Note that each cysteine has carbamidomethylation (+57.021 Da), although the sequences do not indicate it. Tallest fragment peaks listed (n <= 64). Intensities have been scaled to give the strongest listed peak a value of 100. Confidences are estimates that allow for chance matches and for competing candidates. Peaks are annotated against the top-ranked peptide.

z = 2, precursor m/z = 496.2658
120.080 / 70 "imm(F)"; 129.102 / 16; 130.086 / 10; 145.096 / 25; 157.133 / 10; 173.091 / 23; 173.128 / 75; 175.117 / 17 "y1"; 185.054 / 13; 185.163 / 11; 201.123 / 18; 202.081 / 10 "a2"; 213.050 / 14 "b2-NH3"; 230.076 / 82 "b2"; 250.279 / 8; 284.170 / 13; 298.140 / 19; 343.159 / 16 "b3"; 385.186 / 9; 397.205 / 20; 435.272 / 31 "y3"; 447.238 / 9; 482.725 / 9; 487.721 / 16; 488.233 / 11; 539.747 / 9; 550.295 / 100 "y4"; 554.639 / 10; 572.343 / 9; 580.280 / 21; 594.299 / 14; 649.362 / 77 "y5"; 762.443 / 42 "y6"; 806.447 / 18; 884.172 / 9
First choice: DNLVDFIR
Certainty: very strong
Next best: n/a
PTMs: none; Theoretical neutral mass: 990.5134 Da; Precursor mass error: +3.6 ppm; Explained intensity: 53%; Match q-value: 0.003; Protein match: Carboxylic ester hydrolase (cest-17, Q21266); Protein positions: 363-370; Species: Caenorhabditis elegans; Precursor neutral mass: 990.517 Da; Stretches of unproven order: D1-N2, F6-I7

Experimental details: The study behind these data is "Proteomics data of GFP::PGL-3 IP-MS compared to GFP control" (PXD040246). The sample originates from Caenorhabditis elegans. Sample conditions: material: embryos; treatment: heat stress (26 °C); extract: GFP-Trap immunoprecipitation. Proteolytic enzyme: trypsin. Fragmentation was carried out by HCD, with Orbitrap Exploris 480 as the instrument.